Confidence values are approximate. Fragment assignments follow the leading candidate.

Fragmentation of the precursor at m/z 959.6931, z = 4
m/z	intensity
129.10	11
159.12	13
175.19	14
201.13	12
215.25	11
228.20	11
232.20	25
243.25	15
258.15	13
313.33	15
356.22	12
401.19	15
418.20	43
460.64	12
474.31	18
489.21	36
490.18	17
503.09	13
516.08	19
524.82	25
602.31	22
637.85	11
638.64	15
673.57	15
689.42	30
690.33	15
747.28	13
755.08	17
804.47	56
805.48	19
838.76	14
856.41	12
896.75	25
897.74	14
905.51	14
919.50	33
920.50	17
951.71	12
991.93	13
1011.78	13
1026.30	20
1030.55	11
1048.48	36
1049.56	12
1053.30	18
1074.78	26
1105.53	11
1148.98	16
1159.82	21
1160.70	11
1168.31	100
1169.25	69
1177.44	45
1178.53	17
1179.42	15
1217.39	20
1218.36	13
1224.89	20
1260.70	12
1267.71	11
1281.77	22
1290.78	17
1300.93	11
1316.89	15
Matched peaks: 129.10 is a1; 159.12 is Imm-W; 175.19 is y1; 232.20 is y2; 313.33 is b2; 401.19 is y3-NH3; 418.20 is y3; 474.31 is b8(2+); 489.21 is y4; 524.82 is b9(2+) or y9(2+); 602.31 is y5; 637.85 is b11(2+); 673.57 is b12(2+); 689.42 is y6; 690.33 is y6 M+1; 747.28 is b6 or b13(2+); 804.47 is y7; 805.48 is y7 M+1; 896.75 is b16-H3PO4(2+); 919.50 is y8; 920.50 is y8 M+1; 1011.78 is b26(3+); 1030.55 is b9-H2O or y9-H2O; 1048.48 is y9; 1049.56 is y9 M+1; 1074.78 is b18(2+); 1159.82 is b20(2+); 1168.31 is b21-H3PO4(2+); 1177.44 is y10; 1178.53 is y10 M+1; 1217.39 is b21(2+); 1224.89 is b22-H3PO4(2+); 1281.77 is y22(2+); 1290.78 is y11
Possible peptides: {"RRPHSLSITPEAFDS(ph)DEELGDILEEDDSLAWGR": "70%", "RRPHSLSIT(ph)PEAFDSDEELGDILEEDDSLAWGR": "20%", "RRPHSLS(ph)ITPEAFDSDEELGDILEEDDSLAWGR": "5%"}
Protein match: Protein bassoon (Bsn, O88737)
Taxon: Mus musculus
Measured neutral mass: 3834.743 Da

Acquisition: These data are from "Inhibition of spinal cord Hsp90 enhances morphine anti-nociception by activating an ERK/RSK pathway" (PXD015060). Taxonomy: Mus musculus. Experimental condition: material: spinal cord lysate; extract: SDS-PAGE gel slice, in-gel trypsin digest. Measurements were performed with Orbitrap Fusion Lumos as the instrument. Expect fragment mass errors of up to 0.5 m/z.